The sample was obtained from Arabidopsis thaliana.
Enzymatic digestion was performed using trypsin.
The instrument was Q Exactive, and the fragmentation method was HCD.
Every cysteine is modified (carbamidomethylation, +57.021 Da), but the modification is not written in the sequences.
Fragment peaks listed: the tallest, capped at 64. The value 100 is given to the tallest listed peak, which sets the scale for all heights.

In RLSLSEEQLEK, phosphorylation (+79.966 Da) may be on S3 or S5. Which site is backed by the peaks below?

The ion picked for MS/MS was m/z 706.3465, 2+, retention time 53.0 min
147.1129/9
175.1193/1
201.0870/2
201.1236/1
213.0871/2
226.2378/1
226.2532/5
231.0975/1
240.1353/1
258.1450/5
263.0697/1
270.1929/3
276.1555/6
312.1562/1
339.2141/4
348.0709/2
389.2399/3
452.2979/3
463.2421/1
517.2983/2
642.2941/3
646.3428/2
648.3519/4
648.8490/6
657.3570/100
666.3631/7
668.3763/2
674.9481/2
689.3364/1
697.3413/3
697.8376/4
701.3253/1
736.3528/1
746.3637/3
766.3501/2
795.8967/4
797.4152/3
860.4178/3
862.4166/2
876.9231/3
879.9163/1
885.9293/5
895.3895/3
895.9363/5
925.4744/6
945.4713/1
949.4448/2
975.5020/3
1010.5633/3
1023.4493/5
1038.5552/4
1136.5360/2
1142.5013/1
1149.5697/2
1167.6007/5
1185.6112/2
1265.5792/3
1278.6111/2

The assignment to S3 agrees with y7 at 862.4166 and y8 at 975.5020, while the assignment to S5 does not. The site is S3: RLS(ph)LSEEQLEK.

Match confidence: very high, 99%
Labelled peaks:
y1 147.11
y2 276.16
y3 389.24
y4 517.30
y5 646.34
y7 862.42
y8 975.50
y9 1142.50
b2 270.19
b6 766.35
b7 895.39
b8 1023.45
b9 1136.54
b10 1265.58
y2-H2O 258.15
b3-H3PO4 339.21
b4-H3PO4 452.30
b6-H3PO4 668.38
b7-H3PO4 797.42
b8-H3PO4 925.47
b8-H3PO4^2 463.24
b9-H3PO4 1038.56
b10-H3PO4 1167.60
prec-H3PO4^2 657.36
prec-H2O^2 697.34
prec-NH3^2 697.84
internal LS 201.12